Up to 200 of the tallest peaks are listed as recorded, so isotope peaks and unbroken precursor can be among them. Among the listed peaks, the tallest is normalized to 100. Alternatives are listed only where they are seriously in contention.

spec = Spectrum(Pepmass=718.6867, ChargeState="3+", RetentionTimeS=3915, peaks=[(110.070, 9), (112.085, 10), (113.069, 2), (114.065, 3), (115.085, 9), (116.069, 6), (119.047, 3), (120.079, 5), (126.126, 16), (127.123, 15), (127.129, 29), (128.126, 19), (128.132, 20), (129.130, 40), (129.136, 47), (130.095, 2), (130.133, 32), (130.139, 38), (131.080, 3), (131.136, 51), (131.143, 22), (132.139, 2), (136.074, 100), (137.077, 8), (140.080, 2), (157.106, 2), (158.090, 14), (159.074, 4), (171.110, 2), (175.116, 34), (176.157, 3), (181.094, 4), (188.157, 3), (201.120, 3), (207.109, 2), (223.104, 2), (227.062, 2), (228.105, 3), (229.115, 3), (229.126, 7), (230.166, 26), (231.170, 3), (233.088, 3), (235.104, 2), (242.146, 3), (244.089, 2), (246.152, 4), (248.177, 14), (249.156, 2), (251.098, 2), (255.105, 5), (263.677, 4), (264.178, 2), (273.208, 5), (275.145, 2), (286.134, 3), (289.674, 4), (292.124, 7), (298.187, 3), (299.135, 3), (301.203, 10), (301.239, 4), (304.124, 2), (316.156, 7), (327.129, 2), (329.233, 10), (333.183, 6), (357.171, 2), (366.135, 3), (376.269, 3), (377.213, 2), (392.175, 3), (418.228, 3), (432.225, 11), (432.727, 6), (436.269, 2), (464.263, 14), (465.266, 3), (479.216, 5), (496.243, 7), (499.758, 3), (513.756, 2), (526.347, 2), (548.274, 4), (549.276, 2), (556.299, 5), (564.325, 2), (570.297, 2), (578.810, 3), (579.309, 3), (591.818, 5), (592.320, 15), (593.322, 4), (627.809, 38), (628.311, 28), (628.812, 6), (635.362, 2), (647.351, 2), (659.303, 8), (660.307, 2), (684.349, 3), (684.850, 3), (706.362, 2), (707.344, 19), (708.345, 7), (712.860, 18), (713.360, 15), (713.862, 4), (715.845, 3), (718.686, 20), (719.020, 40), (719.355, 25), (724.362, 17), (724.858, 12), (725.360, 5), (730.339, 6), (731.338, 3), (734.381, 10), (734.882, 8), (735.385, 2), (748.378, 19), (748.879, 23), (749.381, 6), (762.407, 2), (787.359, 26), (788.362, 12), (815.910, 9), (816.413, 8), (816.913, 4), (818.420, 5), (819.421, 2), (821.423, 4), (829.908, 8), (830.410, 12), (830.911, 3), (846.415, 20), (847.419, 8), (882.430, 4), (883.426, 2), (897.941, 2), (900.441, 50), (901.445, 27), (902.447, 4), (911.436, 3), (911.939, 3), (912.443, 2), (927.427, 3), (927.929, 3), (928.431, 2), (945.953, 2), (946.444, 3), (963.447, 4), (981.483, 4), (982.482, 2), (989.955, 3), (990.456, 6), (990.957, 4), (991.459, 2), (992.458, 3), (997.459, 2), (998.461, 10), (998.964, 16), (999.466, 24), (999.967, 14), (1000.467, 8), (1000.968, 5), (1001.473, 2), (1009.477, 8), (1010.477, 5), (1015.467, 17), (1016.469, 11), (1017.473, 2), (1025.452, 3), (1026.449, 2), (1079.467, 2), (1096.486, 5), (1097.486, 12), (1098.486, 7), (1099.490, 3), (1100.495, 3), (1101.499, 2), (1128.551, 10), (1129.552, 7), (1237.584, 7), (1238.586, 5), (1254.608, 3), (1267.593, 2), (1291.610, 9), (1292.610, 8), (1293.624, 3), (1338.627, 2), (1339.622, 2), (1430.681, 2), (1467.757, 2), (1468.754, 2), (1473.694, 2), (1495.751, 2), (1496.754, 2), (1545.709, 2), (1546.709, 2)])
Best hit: [TMT6plex]-AYQDRYLDLGAYYSAR - 99%
PTMs: a TMT 6/10/11-plex tag on the N-terminus
Molecular formula: C95[13C]4H145N24[15N]O29
Theoretical neutral mass: 2153.0745 Da
Precursor mass error: -16.8 ppm
Precursor neutral mass: 2153.038 Da
Order not shown by the fragments: none
Peak identities: imm R-NH3 (112.085), reporter ion (126.126), reporter ion (127.123), reporter ion (127.129), reporter ion (128.126), reporter ion (128.132), reporter ion (129.130), reporter ion (129.136), reporter ion (130.133), reporter ion (130.139), internal SA-CO (131.080), reporter ion (131.136), reporter ion (131.143), reporter ion isotope (132.139), imm Y (136.074), imm Y isotope (137.077), y(1)-H2O (157.106), y(1)-NH3 (158.090), internal SA (159.074), internal LG (171.110), y(1) (175.116), internal LD-CO (201.120), internal AY-CO (207.109), internal YS-CO (223.104), internal LD (229.115), y(2)-NH3 (229.126), cleaved tag (230.166), cleaved tag isotope (231.170), internal YS-H2O (233.088), internal AY (235.104), internal LGA (242.146), internal QD (244.089), y(2) (246.152), internal YS (251.098), a(1) (273.208), internal DLG (286.134), internal YQ (292.124), internal YY-CO (299.135), b(1) (301.203), y(3)-NH3 (316.156), internal YY (327.129), y(3) (333.183), internal DLGA (357.171), internal YLD (392.175), b(5)^2+ (432.225), b(5)^2+ isotope (432.727), a(2) (436.269), b(2) (464.263), b(2) isotope (465.266), y(4)-NH3 (479.216), y(4) (496.243), b(6)^2+ (513.756), internal DRYL (548.274), internal DRYL isotope (549.276), a(3) (564.325), b(7)^2+ (570.297), b(3) (592.320), b(3) isotope (593.322), b(8)^2+ (627.809), b(8)^2+ isotope (628.311), b(8)^2+ 2nd isotope (628.812), y(5) (659.303), y(5) isotope (660.307), b(9)^2+ (684.349), b(9)^2+ isotope (684.850), b(4) (707.344), b(4) isotope (708.345), b(10)^2+ (712.860), b(10)^2+ isotope (713.360), b(10)^2+ 2nd isotope (713.862), y(12)-NH3^2+ (715.845), precursor^3+ (718.686), precursor^3+ isotope (719.020), precursor^3+ 2nd isotope (719.355), y(12)^2+ (724.362), y(12)^2+ isotope (724.858), y(12)^2+ 2nd isotope (725.360), y(6) (730.339), y(6) isotope (731.338), b(11)^2+ (748.378), b(11)^2+ isotope (748.879), b(11)^2+ 2nd isotope (749.381), y(7) (787.359), y(7) isotope (788.362), b(12)^2+ (829.908), b(12)^2+ isotope (830.410), b(12)^2+ 2nd isotope (830.911), b(5)-NH3 (846.415), b(5)-NH3 isotope (847.419), y(8)-H2O (882.430), y(8)-H2O isotope (883.426), y(8) (900.441), y(8) isotope (901.445), y(8) 2nd isotope (902.447), b(13)^2+ (911.436), b(13)^2+ isotope (911.939), b(13)^2+ 2nd isotope (912.443), y(15)^2+ (927.427), y(15)^2+ isotope (927.929), y(15)^2+ 2nd isotope (928.431), b(14)-H2O^2+ (945.953), b(14)-NH3^2+ (946.444), y(9)-H2O (997.459), b(6)-NH3 (1009.477), b(6)-NH3 isotope (1010.477), y(9) (1015.467), y(9) isotope (1016.469), y(9) 2nd isotope (1017.473), y(10) (1128.551), y(10) isotope (1129.552), b(8)-NH3 (1237.584), b(8)-NH3 isotope (1238.586), b(8) (1254.608), y(11) (1291.610), y(11) isotope (1292.610), y(11) 2nd isotope (1293.624), y(12)-NH3 (1430.681), a(11) (1467.757), a(11) isotope (1468.754), b(11) (1495.751), b(11) isotope (1496.754), y(13)-NH3 (1545.709), y(13)-NH3 isotope (1546.709)

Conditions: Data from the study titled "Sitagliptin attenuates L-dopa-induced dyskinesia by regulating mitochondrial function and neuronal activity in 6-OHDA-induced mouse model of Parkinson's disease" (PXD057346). The specimen is from Mus musculus. The sample: run type: fraction series; material: striatum; mixed conditions: vehicle + L-dopa and sitagliptin + L-dopa; fraction: fraction 03. The digest was prepared with trypsin. Fragmentation: HCD; instrument: Orbitrap Exploris 240.